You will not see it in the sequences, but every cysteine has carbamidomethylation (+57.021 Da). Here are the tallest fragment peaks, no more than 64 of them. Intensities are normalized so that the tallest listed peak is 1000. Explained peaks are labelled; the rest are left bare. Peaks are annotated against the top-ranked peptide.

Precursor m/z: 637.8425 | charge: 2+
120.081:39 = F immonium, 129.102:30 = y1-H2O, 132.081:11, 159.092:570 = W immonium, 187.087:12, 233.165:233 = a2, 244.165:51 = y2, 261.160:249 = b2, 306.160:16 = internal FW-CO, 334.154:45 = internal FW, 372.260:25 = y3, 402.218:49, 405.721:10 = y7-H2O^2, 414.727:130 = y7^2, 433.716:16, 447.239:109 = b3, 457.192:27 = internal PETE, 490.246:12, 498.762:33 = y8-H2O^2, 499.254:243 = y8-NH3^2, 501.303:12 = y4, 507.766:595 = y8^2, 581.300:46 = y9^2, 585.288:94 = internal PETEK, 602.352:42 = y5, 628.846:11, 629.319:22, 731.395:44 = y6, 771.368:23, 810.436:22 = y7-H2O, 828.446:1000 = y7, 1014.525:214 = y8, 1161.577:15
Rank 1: LFWPETEKPK 0.99
Theoretical neutral mass: 1273.6707 Da
Intensity explained: 96%
Cleavages seen: 8 of 9
Observed mass: 1273.670 Da
Order taken from the database: P9-K10

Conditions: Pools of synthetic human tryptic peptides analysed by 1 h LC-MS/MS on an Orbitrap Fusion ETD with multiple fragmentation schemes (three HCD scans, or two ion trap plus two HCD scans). Sample conditions: run type: standard. The data were collected using HCD fragmentation. Material: synthetic peptides.